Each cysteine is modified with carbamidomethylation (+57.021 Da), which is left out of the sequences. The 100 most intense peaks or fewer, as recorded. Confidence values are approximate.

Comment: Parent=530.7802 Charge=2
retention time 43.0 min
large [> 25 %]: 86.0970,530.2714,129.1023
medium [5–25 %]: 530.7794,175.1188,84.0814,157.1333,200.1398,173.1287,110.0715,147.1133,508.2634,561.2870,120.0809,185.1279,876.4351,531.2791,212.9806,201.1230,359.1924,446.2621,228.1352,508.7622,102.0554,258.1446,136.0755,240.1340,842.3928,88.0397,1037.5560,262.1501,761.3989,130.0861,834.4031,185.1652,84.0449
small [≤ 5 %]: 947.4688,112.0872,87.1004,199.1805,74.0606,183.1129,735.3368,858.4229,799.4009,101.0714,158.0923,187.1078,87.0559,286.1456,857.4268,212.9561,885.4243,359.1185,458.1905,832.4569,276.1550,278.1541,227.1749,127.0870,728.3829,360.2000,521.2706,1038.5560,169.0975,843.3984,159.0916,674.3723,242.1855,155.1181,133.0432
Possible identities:
* LADSLN(deam)GLEK (0.99)
Molecular formula: C45H77N11O18
Calculated mass: 1059.5448 Da
Error: +1.0 ppm
Matched intensity: 50%
Backbone bonds with an ion: 8 of 9
Precursor neutral mass: 1059.546 Da
Marked peaks:
ion	m/z
imm(E-H2O)	84.0449
imm(K-NH3)	84.0814
imm(L/I)	86.0970
imm(L/I)+i	87.1004
imm(D)	88.0397
imm(E)	102.0554
y1-H2O	129.1023
y1-NH3	130.0861
y1	147.1133
a2	157.1333
b2	185.1279
y2-H2O	258.1446
y2	276.1550
y4	446.2621
precursor²⁺	530.7794
precursor²⁺+i	531.2791
y5	561.2870
y6	674.3723
y7	761.3989
y8-H2O	858.4229
y8	876.4351
y9	947.4688

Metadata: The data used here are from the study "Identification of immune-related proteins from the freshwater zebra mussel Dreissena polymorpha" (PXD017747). Sample source (organism): Dreissena polymorpha. The study looks for immune proteins of the zebra mussel Dreissena polymorpha by exposing pooled hemolymph ex vivo for 4 h to the protozoan Cryptosporidium parvum or to RNA poly I:C (a virus mimic), against unexposed controls. Hemocytes and plasma were analysed separately by label-free shotgun proteomics, with five replicates per condition and compartment. Enzyme: trypsin. MS/MS acquired on Q Exactive HF.